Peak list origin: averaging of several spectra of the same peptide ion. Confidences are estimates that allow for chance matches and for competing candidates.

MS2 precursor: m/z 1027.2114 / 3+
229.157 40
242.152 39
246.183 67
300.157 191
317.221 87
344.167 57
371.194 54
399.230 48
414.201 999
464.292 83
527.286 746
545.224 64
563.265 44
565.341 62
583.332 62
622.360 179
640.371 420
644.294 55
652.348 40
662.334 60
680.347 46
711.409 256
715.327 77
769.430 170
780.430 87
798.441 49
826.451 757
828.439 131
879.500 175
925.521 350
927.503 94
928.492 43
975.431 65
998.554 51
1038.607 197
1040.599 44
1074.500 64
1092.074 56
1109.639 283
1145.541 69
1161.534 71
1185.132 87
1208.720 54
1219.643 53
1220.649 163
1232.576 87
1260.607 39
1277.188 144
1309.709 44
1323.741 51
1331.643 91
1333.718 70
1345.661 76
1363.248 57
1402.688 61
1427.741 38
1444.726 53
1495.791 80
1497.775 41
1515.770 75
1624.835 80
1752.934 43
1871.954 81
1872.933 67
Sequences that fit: {"[Carbamyl]-ALDAIIASVTESLKEGDDVALVGFGTFAVK": 0.99}
Modifications: carbamylation on the N-terminus; Molecular formula: C138H223N33O46; Backbone bonds with an ion: 22 of 29; Organism: Escherichia coli; Residues whose order the peaks leave open: A1-A4, E11-L13, G16-D17, V29-K30
Assignments:
229.157 40 y2-NH3
242.152 39 ?
246.183 67 y2
300.157 191 internal LDA
317.221 87 y3
344.167 57 ?
371.194 54 ?
399.230 48 internal DVAL
414.201 999 b4
464.292 83 y4
527.286 746 b5
545.224 64 ?
563.265 44 ?
565.341 62 y5
583.332 62 ?
622.360 179 y6
640.371 420 b6
644.294 55 ?
652.348 40 ?
662.334 60 ?
680.347 46 ?
711.409 256 b7
715.327 77 ?
769.430 170 y7
780.430 87 b8-H2O
798.441 49 b8
826.451 757 y8
828.439 131 ?
879.500 175 b9-H2O
925.521 350 y9
927.503 94 ?
928.492 43 ?
975.431 65 ?
998.554 51 b10
1038.607 197 y10
1040.599 44 ?
1074.500 64 ?
1092.074 56 y21^2+
1109.639 283 y11
1145.541 69 ?
1161.534 71 ?
1185.132 87 y23^2+
1208.720 54 y12
1219.643 53 ?
1220.649 163 y24^2+
1232.576 87 ?
1260.607 39 ?
1277.188 144 y25^2+
1309.709 44 b13-H2O
1323.741 51 y13
1331.643 91 ?
1333.718 70 y26^2+
1345.661 76 ?
1363.248 57 ?
1402.688 61 ?
1427.741 38 ?
1444.726 53 ?
1495.791 80 y15
1497.775 41 ?
1515.770 75 ?
1624.835 80 y16
1752.934 43 y17
1871.954 81 b18
1872.933 67 b18 13C

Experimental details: The specimen is from Escherichia coli. Fragmentation = HCD.